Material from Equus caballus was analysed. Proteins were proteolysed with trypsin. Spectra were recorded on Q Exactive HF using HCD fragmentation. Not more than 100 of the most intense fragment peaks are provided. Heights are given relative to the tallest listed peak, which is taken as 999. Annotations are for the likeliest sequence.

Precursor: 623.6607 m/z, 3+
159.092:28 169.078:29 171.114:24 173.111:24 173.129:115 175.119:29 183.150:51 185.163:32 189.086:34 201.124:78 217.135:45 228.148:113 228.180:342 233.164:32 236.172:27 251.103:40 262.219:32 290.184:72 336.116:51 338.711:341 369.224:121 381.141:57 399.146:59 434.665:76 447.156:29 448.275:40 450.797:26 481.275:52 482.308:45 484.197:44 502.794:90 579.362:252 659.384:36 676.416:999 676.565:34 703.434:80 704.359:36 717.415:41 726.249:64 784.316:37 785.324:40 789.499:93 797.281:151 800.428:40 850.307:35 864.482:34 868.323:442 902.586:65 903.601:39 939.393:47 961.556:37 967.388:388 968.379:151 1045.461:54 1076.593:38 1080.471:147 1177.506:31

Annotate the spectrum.
175.119 y_1 +R, 369.224 y_3 +PP, 482.308 y_4 +L, 579.362 y_5 +P, 290.184 y_5^2, 676.416 y_6 +P, 338.711 y_6^2, 789.499 y_7 +L, 902.586 y_8 +L, 726.249 b_6, 797.281 b_7 +A, 399.146 b_7^2, 868.323 b_8 +A, 434.665 b_8^2, 967.388 b_9 +V, 484.197 b_9^2, 1080.471 b_10 +L, 659.384 y_6-NH3, 800.428 y_15-NH3^2, 850.307 b_8-H2O, 939.393 a_9, 171.114 int. AV, 159.092 imm. W

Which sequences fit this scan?
- DHGDWDAAVLLPPLPPR, probability 0.99

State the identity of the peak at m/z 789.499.
Identity of m/z 789.499: y_7 - the last 7 residues (LPPLPPR), charge 1+.